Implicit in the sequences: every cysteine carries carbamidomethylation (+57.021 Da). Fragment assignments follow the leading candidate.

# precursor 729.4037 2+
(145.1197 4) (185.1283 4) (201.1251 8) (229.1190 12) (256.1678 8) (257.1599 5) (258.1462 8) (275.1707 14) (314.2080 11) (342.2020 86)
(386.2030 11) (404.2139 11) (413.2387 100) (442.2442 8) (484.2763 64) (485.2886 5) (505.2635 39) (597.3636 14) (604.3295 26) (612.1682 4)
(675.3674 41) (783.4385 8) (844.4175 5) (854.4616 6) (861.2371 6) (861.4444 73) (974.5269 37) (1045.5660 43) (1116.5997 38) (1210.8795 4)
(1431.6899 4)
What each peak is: y2 +QK 275.1707, y3 +E 404.2139, y4 +T 505.2635, y5 +V 604.3295, y6 +A 675.3674, y7 +W 861.4444, y8 +I 974.5269, y9 +A 1045.5660, y10 +A 1116.5997, b2 +(+27.99)-SI 229.1190, b3 +I 342.2020, b4 +A 413.2387, b5 +A 484.2763, b6 +I 597.3636, b7 +W 783.4385, y2-H2O 257.1599, y2-NH3 258.1462, y3-H2O 386.2030, y7-NH3 844.4175, a2 201.1251, a3 314.2080, IA internal 185.1283, AAIW internal 442.2442
Shortlist:
  (+27.99)-SIIAAIWAVTEQK: 0.90
Elemental formula: C67H108N16O20
Share of listed intensity explained: 94%
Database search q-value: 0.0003
Protein match: Large ribosomal subunit protein mL44 (MRPL3, P36516)
Organism: Saccharomyces cerevisiae
Precursor neutral mass: 1456.793 Da
Stretches of unproven order: S1-I2, Q12-K13

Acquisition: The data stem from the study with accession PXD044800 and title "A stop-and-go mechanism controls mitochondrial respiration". Sample source (organism): Saccharomyces cerevisiae. The protein sample was treated with trypsin for digestion. Instrument | Orbitrap Exploris 480.